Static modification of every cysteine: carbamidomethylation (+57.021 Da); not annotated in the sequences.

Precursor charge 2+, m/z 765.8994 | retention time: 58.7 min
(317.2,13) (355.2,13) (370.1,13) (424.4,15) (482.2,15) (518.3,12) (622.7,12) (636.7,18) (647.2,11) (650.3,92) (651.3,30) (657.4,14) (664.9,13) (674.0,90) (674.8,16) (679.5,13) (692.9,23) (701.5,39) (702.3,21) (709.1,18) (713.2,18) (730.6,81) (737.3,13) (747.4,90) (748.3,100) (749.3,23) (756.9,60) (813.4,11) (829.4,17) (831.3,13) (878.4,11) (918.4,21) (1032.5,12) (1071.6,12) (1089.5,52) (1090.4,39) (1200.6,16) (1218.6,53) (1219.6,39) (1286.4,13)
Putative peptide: ALKEGGGSLAEYHAK
Match confidence: near certain, 99%
Modified residues: none
Explained intensity: 51%
Protein match: Apolipoprotein A-I (APOA1, P15497)
Protein's organism: Bos taurus
Neutral mass: 1529.784 Da
Termini: one end was not made by the enzyme
Order not shown by the fragments: none
Labelled peaks: y3 (355.2), y4 (518.3), y5 (647.2), y7 (831.3), y8 (918.4), y10 (1032.5), y11 (1089.5), y12 (1218.6), y13 2+ (674.0), y14 2+ (730.6), b9 (813.4), b13 2+ (657.4), b14 2+ (692.9), y11-H2O (1071.6), y12-H2O (1200.6), b4-H2O (424.4), b5-NH3 (482.2), precursor-H2O 2+ (756.9), y11 13C (1090.4), y12 13C (1219.6)

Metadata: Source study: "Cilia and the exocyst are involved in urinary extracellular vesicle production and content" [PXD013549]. Organism: Canis lupus familiaris. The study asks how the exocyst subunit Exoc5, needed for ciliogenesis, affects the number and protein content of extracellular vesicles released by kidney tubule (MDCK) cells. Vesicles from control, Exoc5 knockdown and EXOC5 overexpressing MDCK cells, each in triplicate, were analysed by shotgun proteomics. Experimental condition: strain: MDCK; material: extracellular vesicles from conditioned medium; medium: MEM with 5% exosome-depleted FBS; extract: ultracentrifugation pellet, tryptic digest. The digesting enzyme was trypsin. Instrument = LTQ Orbitrap Elite. Fragment m/z values are accurate only to about 0.5.